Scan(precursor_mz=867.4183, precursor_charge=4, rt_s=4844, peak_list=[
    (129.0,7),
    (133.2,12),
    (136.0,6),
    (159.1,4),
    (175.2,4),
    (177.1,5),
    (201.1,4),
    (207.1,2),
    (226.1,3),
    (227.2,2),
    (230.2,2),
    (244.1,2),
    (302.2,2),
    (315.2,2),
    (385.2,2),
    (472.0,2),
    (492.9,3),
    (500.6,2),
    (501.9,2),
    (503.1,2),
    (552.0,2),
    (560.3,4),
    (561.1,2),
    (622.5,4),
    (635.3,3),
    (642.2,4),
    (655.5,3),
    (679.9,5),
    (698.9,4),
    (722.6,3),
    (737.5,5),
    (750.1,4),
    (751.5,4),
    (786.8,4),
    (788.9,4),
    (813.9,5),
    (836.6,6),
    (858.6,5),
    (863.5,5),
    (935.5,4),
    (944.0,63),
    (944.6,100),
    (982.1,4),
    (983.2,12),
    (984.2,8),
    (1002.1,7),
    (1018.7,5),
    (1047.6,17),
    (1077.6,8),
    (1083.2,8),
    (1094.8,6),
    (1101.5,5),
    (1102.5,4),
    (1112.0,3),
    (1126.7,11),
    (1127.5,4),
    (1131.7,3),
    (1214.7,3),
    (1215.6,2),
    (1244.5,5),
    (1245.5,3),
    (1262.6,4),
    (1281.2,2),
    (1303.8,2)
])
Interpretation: ESWQDKVEVLSAGADDYVTKPFHIEEVM[+15.9949]AR picked at isotope +1
Confidence: tentative, 40%
Other contenders: ESWQ[+0.9840]DKVEVLSAGADDYVTKPFHIEEVM[+15.9949]AR (doubtful, 30%)
Either deamidation, or the instrument picked a heavier isotope.
Ion assignments, assuming the first:
  136.0 imm Y
  159.1 imm W
  175.2 y1
  385.2 b3-H2O
  863.5 y7
  983.2 y16(2+)
  1047.6 b19(2+) or y18(2+)
  1083.2 y19(2+)
  1101.5 b9
  1102.5 b9 M+1
  1126.7 y20(2+)
  1214.7 b10
  1215.6 b10 M+1
  1244.5 y10
  1245.5 y10 M+1

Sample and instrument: enzyme=trypsin. The instrument in this experiment was Orbitrap Fusion; ions were fragmented by HCD. Fragment tolerance: 0.5 m/z.